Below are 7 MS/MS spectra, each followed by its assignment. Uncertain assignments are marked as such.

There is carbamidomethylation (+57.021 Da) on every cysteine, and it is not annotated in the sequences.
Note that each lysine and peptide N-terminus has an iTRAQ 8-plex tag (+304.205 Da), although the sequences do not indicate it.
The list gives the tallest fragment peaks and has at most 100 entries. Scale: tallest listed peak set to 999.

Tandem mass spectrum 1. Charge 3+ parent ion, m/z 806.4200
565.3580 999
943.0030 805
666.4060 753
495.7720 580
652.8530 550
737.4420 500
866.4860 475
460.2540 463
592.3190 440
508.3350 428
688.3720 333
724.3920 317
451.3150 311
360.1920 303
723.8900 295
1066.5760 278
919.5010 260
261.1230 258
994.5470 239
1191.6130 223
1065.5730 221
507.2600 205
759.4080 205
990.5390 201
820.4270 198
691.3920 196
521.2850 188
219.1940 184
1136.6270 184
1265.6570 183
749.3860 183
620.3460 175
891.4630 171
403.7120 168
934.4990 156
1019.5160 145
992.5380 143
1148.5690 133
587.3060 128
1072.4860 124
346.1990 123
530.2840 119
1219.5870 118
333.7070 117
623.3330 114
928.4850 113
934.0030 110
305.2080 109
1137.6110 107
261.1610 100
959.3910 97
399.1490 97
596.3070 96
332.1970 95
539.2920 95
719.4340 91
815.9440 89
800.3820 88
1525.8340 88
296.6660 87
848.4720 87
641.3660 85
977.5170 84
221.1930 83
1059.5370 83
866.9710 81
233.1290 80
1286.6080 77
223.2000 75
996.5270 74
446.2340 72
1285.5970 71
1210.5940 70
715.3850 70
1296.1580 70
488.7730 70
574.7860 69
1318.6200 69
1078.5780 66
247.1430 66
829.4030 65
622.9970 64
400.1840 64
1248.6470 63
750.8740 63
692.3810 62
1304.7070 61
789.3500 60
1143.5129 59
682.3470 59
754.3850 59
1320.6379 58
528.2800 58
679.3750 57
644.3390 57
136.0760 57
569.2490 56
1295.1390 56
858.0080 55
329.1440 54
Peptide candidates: {"DISAAEGDVMVGAETGTGK via the M+1 peak": "50%"}
Assignments:
305.2080	intact tag
333.7070	y4(2+)
451.3150	y1
508.3350	y2
620.3460	b3
666.4060	y4
691.3920	b4
754.3850	y13-H2O(2+)
891.4630	b6

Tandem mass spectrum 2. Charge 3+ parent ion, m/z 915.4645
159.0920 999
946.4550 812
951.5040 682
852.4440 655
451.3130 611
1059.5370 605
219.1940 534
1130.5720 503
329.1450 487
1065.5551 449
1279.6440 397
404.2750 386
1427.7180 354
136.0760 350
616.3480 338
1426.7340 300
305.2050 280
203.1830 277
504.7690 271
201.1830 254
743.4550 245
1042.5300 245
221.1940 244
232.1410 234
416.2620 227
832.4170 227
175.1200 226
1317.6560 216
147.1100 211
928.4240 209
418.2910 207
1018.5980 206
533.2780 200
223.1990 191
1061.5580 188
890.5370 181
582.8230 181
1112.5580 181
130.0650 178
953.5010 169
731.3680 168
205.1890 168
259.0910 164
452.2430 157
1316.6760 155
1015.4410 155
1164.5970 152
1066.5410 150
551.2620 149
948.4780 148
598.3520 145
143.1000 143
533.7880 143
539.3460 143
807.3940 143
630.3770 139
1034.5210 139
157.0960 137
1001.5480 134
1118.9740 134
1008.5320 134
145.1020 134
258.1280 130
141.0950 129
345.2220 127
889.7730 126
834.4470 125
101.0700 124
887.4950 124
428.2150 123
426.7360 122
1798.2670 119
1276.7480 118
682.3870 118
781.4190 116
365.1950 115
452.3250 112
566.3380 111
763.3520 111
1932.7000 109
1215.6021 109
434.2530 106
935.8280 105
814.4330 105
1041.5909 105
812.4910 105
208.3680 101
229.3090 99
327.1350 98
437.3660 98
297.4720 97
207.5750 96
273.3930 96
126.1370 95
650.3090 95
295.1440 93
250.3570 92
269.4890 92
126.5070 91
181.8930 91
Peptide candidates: {"M[Oxidation]LDTAVGGVDFWALNTDAQ[Deamidated]ALGR via the M+2 peak": "90%"}
Calculated mass: 2741.3637 Da
Bonds covered: 18 of 22
Assignments:
159.0920	immonium W
175.1200	y1
232.1410	y2
329.1450	int(GGVD)
345.2220	y3
416.2620	y4
452.2430	b1
616.3480	y6
650.3090	y12-NH3(2+)
731.3680	y7
781.4190	b4
832.4170	y8
834.4470	b5-H2O
852.4440	b5
946.4550	y9
951.5040	b6
1008.5320	b7
1042.5300	y10-NH3
1059.5370	y10
1065.5551	b8
1112.5580	y11-H2O
1130.5720	y11
1279.6440	b10
1316.6760	y12
1426.7340	b11

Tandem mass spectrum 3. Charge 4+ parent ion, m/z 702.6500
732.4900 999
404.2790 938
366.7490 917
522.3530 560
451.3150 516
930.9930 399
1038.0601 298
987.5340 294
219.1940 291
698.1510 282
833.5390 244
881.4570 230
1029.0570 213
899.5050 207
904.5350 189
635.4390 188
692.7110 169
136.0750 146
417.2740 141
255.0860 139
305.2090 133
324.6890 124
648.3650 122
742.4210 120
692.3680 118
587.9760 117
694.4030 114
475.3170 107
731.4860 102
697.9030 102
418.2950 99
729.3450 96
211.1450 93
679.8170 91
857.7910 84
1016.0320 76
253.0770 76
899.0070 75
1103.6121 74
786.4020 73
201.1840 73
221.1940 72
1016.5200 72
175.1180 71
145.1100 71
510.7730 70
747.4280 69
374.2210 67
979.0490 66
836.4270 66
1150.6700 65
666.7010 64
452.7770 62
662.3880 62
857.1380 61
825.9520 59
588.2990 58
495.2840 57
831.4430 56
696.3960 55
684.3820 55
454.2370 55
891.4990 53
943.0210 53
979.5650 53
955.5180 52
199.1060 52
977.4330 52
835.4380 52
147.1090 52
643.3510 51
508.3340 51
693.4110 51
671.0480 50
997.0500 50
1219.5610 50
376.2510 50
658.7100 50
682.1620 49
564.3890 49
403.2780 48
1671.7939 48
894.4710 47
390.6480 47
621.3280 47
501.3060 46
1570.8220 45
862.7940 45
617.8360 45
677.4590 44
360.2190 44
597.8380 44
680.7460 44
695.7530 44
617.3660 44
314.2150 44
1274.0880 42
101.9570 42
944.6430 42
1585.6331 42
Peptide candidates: {"VPM[Oxidation]VCSGKYDVLTPLAK via the M+1 peak": "95%"}
Calculated mass: 2805.5901 Da
Bonds covered: 11 of 16
Assignments:
136.0750	immonium Y
199.1060	int(TP)
211.1450	int(PL)
366.7490	y4(2+)
404.2790	b1
417.2740	y5(2+)
451.3150	y1
522.3530	y2
635.4390	y3
648.3650	b3
662.3880	y9(2+)
697.9030	p-H2O(4+)
698.1510	p-NH3(4+)
732.4900	y4
742.4210	b8(2+)
747.4280	b4
833.5390	y5
881.4570	b10(2+)
930.9930	b11(2+)
987.5340	b12(2+)
1029.0570	b13-H2O(2+)
1038.0601	b13(2+)

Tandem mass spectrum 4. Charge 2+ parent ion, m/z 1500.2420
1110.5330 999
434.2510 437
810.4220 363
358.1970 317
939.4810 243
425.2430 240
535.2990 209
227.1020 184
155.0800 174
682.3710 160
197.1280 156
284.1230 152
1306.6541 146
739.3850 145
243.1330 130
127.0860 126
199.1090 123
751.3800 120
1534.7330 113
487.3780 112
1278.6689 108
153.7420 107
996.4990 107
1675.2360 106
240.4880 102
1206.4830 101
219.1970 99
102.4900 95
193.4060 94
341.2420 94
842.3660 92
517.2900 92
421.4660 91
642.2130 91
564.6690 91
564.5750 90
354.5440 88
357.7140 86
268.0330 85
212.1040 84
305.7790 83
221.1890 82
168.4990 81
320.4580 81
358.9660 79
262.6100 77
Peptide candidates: {"ETFGAEGNPVIDFLESM[Oxidation]GALNAGPEL via the M+1 peak": "80%", "ETFGAEGNPVIDFLESM[Oxidation]GALN[Deamidated]AGPEL": "10%"}
Either deamidation, or the instrument picked a heavier isotope.
Assignments, assuming the first:
127.0860	int(GP-CO)
155.0800	int(GP)
197.1280	int(PV)
199.1090	int(PE-CO)
212.1040	int(NP)
227.1020	int(PE)
243.1330	y2-H2O
284.1230	int(GPE)
358.1970	y3
434.2510	b1
517.2900	b2-H2O
535.2990	b2
682.3710	b3
739.3850	b4
810.4220	b5
939.4810	b6
996.4990	b7
1110.5330	b8
1306.6541	b10

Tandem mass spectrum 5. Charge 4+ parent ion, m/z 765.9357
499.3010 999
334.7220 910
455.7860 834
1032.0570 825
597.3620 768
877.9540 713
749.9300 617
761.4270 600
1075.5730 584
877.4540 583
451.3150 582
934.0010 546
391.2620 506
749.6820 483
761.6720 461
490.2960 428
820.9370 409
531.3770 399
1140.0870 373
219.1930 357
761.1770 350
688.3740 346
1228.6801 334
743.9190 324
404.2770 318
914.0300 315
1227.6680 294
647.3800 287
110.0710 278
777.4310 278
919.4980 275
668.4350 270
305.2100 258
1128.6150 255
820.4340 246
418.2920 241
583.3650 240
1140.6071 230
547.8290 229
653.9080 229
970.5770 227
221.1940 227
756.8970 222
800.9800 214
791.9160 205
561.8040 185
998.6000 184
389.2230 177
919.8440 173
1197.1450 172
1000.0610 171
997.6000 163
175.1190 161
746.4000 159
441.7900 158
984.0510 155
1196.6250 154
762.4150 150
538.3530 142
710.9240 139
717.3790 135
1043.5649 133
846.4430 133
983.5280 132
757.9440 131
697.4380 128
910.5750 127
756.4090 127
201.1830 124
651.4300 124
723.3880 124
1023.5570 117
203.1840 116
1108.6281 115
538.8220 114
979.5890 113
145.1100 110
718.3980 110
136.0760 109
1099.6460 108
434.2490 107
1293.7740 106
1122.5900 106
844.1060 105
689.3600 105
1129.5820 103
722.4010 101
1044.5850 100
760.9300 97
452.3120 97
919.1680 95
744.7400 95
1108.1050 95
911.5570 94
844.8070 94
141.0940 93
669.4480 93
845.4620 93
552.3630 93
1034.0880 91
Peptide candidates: {"LIHLESPVLNGAEM[Oxidation]DRIAELSK via the M+1 peak": "99%"}
Calculated mass: 3058.6946 Da
Bonds covered: 16 of 21
Assignments:
110.0710	immonium H
305.2100	intact tag
334.7220	b3(2+)
391.2620	b4(2+)
418.2920	b1
451.3150	y1
455.7860	b5(2+)
490.2960	b6-H2O(2+)
499.3010	b6(2+)
531.3770	b2
538.3530	y2
538.8220	b7-H2O(2+)
547.8290	b7(2+)
597.3620	b8(2+)
651.4300	y3
653.9080	b9(2+)
668.4350	b3
688.3740	y16(3+)
710.9240	b10(2+)
717.3790	y17(3+)
749.6820	p-CH4SO(4+)
749.9300	p-CH4SO(4+) M+1
756.4090	y10(2+)
761.1770	p-H2O(4+)
761.4270	p-NH3(4+)
761.6720	p-NH3(4+) M+1
791.9160	y11(2+)
820.4340	y12(2+)
820.9370	y12(2+) M+1
877.4540	y13(2+)
877.9540	y13(2+) M+1
910.5750	b5
934.0010	y14(2+)
979.5890	b6-H2O
983.5280	y15(2+)
997.6000	b6
998.6000	b6 M+1
1000.0610	y16-CH4SO(2+)
1023.5570	y16-NH3(2+)
1032.0570	y16(2+)
1043.5649	y17-CH4SO(2+)
1075.5730	y17(2+)
1140.0870	y18(2+)
1140.6071	b18(2+)
1196.6250	y19(2+)

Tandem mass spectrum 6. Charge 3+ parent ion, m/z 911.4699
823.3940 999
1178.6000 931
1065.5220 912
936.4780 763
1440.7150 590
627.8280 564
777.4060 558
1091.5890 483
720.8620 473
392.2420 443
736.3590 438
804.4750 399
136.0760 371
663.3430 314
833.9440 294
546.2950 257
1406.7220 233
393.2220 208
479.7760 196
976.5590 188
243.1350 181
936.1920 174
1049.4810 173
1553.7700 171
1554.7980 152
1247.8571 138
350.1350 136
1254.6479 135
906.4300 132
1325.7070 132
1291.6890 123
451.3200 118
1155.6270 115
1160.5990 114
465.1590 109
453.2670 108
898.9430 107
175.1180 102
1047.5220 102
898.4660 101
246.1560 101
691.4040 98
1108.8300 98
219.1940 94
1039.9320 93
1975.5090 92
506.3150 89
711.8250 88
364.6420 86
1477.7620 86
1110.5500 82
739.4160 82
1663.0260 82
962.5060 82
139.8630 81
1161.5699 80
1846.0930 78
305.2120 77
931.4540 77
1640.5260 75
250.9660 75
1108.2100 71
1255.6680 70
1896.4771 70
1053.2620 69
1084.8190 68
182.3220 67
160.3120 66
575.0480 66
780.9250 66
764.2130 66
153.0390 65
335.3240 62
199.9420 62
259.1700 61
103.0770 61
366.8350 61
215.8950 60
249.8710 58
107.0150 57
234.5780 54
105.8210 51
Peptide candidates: {"SPTTLTADYADILELSDDLFAR via the M+1 peak": "99%"}
Calculated mass: 2730.3907 Da
Bonds covered: 17 of 21
Assignments:
136.0760	immonium Y
175.1180	y1
243.1350	int(LE)
246.1560	y2
305.2120	intact tag
350.1350	int(ADY)
392.2420	b1
393.2220	y3
465.1590	int(DYAD)
506.3150	y4
691.4040	b4
736.3590	y6
804.4750	b5
823.3940	y7
936.4780	y8
976.5590	b7
1047.5220	y9-H2O
1065.5220	y9
1091.5890	b8
1160.5990	y10-H2O
1161.5699	y10-NH3
1178.6000	y10
1254.6479	b9
1291.6890	y11
1325.7070	b10
1406.7220	y12
1440.7150	b11
1477.7620	y13
1553.7700	b12

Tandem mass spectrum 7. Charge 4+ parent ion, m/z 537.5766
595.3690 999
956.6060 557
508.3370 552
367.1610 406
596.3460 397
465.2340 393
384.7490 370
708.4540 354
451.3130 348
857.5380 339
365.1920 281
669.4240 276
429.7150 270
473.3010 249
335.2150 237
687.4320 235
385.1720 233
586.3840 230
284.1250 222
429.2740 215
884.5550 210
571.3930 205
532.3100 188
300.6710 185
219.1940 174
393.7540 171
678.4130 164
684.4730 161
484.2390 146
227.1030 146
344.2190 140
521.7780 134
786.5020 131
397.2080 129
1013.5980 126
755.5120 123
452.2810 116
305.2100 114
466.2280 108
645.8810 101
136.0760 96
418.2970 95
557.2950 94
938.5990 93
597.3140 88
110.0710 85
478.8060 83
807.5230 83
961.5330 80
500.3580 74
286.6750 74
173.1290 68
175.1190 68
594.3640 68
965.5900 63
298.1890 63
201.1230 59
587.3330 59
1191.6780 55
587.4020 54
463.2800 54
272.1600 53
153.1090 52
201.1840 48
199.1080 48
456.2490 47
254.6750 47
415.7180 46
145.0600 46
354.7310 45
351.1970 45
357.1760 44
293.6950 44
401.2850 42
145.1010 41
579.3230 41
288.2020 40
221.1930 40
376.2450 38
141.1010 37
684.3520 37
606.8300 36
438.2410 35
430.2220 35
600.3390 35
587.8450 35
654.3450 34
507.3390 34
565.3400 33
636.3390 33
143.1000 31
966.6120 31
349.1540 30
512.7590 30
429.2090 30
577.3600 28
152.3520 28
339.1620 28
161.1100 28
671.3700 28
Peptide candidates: {"PALTVAVPEGTVISGK": "99%"}
Calculated mass: 2146.2823 Da
Bonds covered: 12 of 15
Assignments:
145.0600	int(SG)
173.1290	int(TV-CO)
199.1080	int(PE-CO)
201.1230	int(TV)
227.1030	int(PE)
254.6750	y2(2+)
272.1600	int(TVA)
284.1250	int(PEG)
298.1890	y3(2+)
305.2100	intact tag
354.7310	y4(2+)
385.1720	int(PEGT)
397.2080	int(AVPE)
451.3130	y1
473.3010	b2
484.2390	int(PEGTV)
508.3370	y2
577.3600	y3-H2O
586.3840	b3
595.3690	y3
596.3460	y9(2+)
645.8810	y10(2+)
669.4240	b4-H2O
687.4320	b4
708.4540	y4
786.5020	b5
807.5230	y5
857.5380	b6
938.5990	b7-H2O
956.6060	b7
965.5900	y7
1191.6780	y9

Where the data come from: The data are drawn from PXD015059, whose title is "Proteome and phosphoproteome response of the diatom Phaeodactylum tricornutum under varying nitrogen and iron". The sample was sourced from Phaeodactylum tricornutum. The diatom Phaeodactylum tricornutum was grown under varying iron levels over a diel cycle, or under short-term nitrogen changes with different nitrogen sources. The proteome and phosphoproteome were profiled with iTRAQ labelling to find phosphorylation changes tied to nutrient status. Proteins were digested with trypsin. Which instrument? LTQ Orbitrap Velos.